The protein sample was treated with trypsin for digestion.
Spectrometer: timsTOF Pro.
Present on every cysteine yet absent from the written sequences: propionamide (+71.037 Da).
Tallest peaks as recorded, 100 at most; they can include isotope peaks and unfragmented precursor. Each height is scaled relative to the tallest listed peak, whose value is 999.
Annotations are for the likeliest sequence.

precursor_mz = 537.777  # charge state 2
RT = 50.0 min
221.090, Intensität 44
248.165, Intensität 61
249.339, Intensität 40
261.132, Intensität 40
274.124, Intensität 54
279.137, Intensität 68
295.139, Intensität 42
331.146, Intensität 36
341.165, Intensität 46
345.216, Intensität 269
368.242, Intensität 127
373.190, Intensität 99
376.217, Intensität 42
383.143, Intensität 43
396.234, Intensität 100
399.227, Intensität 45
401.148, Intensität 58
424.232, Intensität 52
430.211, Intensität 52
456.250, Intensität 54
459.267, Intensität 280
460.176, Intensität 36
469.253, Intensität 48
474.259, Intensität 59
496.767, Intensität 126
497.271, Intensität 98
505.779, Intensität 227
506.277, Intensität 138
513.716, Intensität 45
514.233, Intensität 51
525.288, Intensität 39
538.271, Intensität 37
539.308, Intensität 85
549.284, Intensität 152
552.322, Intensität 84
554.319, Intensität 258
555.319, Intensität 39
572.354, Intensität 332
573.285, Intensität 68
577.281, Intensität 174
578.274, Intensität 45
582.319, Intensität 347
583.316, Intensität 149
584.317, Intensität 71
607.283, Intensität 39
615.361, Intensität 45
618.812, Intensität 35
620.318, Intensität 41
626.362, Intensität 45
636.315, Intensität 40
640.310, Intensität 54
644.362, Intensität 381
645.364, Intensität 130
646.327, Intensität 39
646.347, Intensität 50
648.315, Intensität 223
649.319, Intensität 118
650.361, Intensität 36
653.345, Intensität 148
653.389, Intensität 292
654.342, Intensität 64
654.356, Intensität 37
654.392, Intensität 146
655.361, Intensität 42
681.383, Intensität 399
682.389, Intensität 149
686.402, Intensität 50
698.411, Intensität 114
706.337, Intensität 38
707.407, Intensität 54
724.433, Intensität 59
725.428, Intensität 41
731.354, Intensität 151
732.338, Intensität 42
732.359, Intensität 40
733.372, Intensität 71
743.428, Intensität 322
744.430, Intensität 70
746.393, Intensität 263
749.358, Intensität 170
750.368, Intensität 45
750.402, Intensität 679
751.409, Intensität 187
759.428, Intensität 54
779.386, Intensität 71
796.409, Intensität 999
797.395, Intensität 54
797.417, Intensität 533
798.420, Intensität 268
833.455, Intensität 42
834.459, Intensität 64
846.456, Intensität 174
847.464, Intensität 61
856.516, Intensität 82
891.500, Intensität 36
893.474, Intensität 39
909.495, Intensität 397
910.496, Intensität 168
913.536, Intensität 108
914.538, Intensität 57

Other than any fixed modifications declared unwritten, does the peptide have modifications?
Yes. Mods: oxidation on M9.

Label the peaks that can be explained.
279.137: y2+ +LM[Oxidation], 396.234: b4+, 582.319: b5+ +W, 681.383: b6+ +V, 796.409: b7+ +D, 909.495: b8+ +L, 732.338: y6-H2O+, 779.386: b7-NH3+, 368.242: a4+, 554.319: a5+, 653.389: a6+, 640.310: int. PAAWVD, 555.319: a5+ isotope, 654.392: a6+ isotope, 682.389: b6+ isotope, 797.417: b7+ isotope, 798.420: b7+ 2nd isotope, 910.496: b8+ isotope

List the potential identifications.
RPAAWVDLM[Oxidation]
Estimated confidence: very likely, 95%

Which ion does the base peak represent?
The signal at m/z 796.409 is annotated b7+: the first 7 residues (RPAAWVD), charge 1+.

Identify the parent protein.
Heat shock 70 kDa protein 12A (HSPA12A, O43301), residues 375 to 383.